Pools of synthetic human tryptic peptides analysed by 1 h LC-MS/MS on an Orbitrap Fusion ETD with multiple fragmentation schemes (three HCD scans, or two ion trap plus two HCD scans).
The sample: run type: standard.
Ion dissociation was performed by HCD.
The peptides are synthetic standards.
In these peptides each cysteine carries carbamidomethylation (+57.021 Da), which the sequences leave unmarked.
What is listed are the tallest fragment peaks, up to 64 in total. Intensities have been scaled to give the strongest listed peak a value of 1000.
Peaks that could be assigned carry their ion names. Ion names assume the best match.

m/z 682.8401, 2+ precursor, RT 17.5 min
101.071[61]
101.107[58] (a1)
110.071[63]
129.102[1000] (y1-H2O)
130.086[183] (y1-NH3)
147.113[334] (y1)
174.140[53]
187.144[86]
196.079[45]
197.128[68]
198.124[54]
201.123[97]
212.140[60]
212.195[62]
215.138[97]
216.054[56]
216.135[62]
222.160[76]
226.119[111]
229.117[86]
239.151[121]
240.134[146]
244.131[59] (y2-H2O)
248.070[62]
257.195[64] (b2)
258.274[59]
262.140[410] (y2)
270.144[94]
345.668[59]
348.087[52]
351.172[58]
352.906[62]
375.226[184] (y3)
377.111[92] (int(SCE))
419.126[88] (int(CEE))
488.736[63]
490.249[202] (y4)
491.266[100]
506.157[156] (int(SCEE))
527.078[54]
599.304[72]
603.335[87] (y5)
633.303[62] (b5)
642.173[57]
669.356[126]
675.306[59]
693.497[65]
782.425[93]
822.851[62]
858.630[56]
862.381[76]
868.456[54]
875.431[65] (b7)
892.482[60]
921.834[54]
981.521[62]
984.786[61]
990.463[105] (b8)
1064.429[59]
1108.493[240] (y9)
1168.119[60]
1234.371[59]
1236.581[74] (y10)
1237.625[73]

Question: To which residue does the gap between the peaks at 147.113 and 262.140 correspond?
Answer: Subtraction gives 115.027, which matches the residue mass of aspartate (D) (115.027).

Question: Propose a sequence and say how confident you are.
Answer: KKSCEEIDLDK
Assignment confidence: 99%
Other candidates: nothing close

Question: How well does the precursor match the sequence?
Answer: Expected m/z 682.8399; deviation +0.2 ppm.

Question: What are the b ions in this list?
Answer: b2, b5, b7 and b8.

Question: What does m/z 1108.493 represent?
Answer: The ion y9 gives the peak at m/z 1108.493; it corresponds to the last 9 residues (SCEEIDLDK), charge 1+.